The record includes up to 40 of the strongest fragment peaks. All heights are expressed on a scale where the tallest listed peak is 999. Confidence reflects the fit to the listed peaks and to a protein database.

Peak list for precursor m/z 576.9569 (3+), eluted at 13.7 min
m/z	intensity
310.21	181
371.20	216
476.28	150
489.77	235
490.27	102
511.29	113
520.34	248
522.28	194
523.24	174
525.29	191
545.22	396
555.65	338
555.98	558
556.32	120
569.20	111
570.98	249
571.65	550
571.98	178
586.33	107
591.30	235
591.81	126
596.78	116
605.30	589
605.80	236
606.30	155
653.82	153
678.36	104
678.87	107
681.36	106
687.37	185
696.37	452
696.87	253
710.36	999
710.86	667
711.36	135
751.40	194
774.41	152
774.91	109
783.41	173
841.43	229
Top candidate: KPNM[+15.9949]VTPGHAC[+57.0215]PIKY
Conf.: 0.99
Elemental formula: C76H121N21O21S2 | Theoretical neutral mass: 1727.8487 Da | Intensity explained: 38% | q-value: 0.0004 | Precursor neutral mass: 1727.849 Da | Residues whose order the peaks leave open: K1-V5, P7-G8
Identified fragments:
710.36,b13++
605.30,b11++
570.98,precursor-H2O+++
520.34,y4+
489.77,b9++
841.43,b8+
751.40,y6+
525.29,b10++
687.37,b6+
310.21,y2+
653.82,b12++
774.41,b14++
586.33,b5+

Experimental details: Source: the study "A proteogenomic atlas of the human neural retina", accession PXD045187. The sample originates from Homo sapiens. Sample details: material: neural retina; clinical group: healthy (no visual impairment). Proteolytic enzyme: chymotrypsin. Data acquired on timsTOF Pro 2. Fragment masses are of low resolution, good to about 0.5 m/z.